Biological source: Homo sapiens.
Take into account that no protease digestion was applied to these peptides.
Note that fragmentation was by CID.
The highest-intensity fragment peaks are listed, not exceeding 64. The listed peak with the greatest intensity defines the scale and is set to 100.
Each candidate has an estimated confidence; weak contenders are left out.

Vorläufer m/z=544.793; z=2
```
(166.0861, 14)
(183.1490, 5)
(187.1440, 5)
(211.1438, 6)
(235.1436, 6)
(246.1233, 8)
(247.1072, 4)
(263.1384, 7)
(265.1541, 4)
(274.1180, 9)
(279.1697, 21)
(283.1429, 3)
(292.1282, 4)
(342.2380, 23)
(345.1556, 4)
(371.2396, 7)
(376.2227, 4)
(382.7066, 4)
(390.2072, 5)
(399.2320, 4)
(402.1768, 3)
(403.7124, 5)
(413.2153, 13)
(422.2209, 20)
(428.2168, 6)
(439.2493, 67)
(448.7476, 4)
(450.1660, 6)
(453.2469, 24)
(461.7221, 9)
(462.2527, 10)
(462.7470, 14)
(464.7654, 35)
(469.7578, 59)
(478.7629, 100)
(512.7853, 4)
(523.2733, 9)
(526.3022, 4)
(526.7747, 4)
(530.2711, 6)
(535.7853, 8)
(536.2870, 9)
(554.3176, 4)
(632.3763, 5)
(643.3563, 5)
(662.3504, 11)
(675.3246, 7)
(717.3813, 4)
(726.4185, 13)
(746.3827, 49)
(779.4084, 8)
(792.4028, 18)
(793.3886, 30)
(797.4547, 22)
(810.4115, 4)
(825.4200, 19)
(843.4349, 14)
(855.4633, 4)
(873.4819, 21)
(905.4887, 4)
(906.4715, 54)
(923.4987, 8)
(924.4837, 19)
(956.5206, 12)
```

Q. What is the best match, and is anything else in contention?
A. QYAGKYVLF - secure, 99%

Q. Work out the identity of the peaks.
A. 166.09 (y1) | 279.17 (y2) | 726.42 (y6) | 797.45 (y7) | 399.23 (y7++) | 292.13 (b2) | 810.41 (b7) | 923.50 (b8) | 462.25 (b8++) | 274.12 (b2-H2O) | 345.16 (b3-H2O) | 402.18 (b4-H2O) | 530.27 (b5-H2O) | 792.40 (b7-H2O) | 793.39 (b7-NH3) | 905.49 (b8-H2O) | 906.47 (b8-NH3) | 453.25 (b8-H2O++) | 535.79 (precursor-H2O++) | 376.22 (internal YVL) | 536.29 (precursor-H2O++ iso1)
Another precursor seems to contribute: TIRYPDPLI (2+), giving 342.24 (y3) | 371.24 (b3) | 554.32 (y5) | 717.38 (y6) | 746.38 (b6) | 843.43 (b7) | 873.48 (y7) | 956.52 (b8)